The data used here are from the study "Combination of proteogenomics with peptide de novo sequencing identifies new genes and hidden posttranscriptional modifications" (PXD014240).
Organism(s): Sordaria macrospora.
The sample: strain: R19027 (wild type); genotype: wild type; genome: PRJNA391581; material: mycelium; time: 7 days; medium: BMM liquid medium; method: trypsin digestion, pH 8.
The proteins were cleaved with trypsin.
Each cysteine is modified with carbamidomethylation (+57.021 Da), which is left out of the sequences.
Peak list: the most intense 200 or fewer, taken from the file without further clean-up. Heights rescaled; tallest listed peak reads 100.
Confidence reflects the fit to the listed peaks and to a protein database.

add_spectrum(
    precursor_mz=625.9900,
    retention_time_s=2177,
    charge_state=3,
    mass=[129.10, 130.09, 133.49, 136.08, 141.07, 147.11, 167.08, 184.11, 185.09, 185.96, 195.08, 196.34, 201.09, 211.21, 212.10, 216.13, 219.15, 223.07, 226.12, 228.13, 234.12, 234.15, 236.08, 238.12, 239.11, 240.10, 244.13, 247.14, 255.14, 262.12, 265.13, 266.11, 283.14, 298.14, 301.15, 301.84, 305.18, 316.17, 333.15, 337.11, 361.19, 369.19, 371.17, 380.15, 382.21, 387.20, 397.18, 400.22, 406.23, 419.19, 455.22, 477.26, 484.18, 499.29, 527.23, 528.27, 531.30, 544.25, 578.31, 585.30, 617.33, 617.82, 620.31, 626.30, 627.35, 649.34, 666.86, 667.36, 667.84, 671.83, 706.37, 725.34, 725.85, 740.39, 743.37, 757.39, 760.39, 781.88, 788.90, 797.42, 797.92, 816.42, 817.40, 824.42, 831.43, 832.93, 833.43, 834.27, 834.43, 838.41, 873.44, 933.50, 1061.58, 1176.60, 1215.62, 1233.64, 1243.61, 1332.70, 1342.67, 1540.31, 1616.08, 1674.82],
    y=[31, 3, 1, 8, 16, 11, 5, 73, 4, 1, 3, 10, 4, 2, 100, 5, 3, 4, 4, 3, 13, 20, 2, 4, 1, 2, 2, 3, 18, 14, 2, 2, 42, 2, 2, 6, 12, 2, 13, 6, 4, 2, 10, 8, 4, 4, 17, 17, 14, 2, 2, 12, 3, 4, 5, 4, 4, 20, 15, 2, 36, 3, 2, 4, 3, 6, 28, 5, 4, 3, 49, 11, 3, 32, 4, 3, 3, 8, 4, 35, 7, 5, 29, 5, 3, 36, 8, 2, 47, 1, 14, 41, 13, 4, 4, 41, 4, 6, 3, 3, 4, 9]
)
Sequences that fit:
* [+26.0157]-NAANFVGDKVQGATATASK, 75%
Observed mass: 1874.948 Da
Marked peaks:
- 147.11: y_1
- 234.15: y_2
- 305.18: y_3
- 406.23: y_4
- 477.26: y_5
- 578.31: y_6
- 649.34: y_7
- 706.37: y_8
- 834.43: y_9
- 933.50: y_10
- 1061.58: y_11
- 531.30: y_11(2+)
- 1233.64: y_13
- 617.33: y_13(2+)
- 1332.70: y_14
- 666.86: y_14(2+)
- 740.39: y_15(2+)
- 797.42: y_16(2+)
- 832.93: y_17(2+)
- 141.07: b_1
- 212.10: b_2
- 283.14: b_3
- 397.18: b_4
- 544.25: b_5
- 130.09: y_1-NH3
- 216.13: y_2-H2O
- 816.42: y_9-H2O
- 817.40: y_9-NH3
- 1215.62: y_13-H2O
- 788.90: y_16-NH3(2+)
- 824.42: y_17-NH3(2+)
- 195.08: b_2-NH3
- 265.13: b_3-H2O
- 266.11: b_3-NH3
- 380.15: b_4-NH3
- 527.23: b_5-NH3
- 184.11: a_2
- 255.14: a_3
- 369.19: a_4
- 620.31: parent-NH3(3+)
- 219.15: internal FV-CO
- 228.13: internal VQ
- 234.12: internal NF-CO
- 247.14: internal FV
- 262.12: internal NF
- 301.15: internal GDK
- 333.15: internal ANF
- 361.19: internal NFV
- 400.22: internal VGDK
- 419.19: internal FVGD
- 617.82: y_13(2+) iso1
- 667.36: y_14(2+) iso1
- 797.92: y_16(2+) iso1
- 833.43: y_17(2+) iso1